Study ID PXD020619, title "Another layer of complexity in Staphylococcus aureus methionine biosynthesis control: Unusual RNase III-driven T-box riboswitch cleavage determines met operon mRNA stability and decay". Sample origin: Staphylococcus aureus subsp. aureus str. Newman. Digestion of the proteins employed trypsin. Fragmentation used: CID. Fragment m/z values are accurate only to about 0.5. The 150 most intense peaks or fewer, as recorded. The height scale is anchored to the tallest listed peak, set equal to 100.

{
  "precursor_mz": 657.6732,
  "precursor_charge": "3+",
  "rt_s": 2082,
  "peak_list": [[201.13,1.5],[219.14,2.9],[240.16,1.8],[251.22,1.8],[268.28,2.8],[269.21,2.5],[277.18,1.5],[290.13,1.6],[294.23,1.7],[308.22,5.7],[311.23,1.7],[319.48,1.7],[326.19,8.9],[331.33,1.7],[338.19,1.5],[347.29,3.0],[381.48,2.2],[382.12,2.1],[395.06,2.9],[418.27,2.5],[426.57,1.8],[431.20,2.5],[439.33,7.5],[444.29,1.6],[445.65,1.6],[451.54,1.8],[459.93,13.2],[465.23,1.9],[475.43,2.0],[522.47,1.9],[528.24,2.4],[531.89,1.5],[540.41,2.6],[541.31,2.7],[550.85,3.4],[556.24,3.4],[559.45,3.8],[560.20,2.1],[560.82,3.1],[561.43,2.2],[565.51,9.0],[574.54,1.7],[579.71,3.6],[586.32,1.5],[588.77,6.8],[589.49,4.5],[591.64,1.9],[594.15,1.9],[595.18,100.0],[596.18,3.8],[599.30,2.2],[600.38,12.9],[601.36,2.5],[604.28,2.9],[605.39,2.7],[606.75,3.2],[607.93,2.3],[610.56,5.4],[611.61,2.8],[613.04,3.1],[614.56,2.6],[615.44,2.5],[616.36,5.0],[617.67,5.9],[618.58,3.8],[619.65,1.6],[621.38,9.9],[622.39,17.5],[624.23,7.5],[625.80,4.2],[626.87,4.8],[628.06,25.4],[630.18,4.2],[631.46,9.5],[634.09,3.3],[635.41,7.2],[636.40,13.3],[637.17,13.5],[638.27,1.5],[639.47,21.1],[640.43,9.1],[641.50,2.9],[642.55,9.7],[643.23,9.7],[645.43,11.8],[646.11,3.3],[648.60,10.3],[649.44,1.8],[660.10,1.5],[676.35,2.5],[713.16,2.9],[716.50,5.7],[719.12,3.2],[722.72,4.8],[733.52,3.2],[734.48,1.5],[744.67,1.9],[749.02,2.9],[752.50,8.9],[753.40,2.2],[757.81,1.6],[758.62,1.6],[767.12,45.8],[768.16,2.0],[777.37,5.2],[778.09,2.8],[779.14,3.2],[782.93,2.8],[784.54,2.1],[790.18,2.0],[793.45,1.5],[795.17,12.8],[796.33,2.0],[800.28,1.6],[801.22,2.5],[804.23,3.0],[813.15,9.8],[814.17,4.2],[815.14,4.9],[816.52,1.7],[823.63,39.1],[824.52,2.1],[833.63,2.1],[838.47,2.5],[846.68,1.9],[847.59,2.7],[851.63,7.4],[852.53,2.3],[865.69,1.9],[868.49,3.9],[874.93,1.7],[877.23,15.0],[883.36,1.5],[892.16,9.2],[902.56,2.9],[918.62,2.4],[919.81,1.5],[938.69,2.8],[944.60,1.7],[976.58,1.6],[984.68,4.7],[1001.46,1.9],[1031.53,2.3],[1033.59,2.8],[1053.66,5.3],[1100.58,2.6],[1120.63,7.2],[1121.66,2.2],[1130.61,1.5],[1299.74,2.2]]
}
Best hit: TSHITIVVSDGK(+57.02)EEAKEA (confidence 0.55); TSHITIVVSDGKEE(+57.02)AKEA (confidence 0.10); other (confidence 0.35)
Same sequence; the site is what is uncertain.
Peak assignments under the best match: 595.18 is y16+++, 767.12 is y14++, 823.63 is y15++, 628.06 is b17+++, 639.47 is b12-H2O++, 877.23 is b16++, 459.93 is y8++, 648.60 is b12++, 813.15 is b15++, 892.16 is y16++, 752.50 is b7, 326.19 is b3, 439.33 is b4, 851.63 is b8, 1120.63 is y10, 1053.66 is b10, 347.29 is y3, 219.14 is y2, 1033.59 is y9, 540.41 is b5, 676.35 is y6, 418.27 is y4, 852.53 is b8 iso1, 753.40 is b7 iso1, 1121.66 is y10 iso1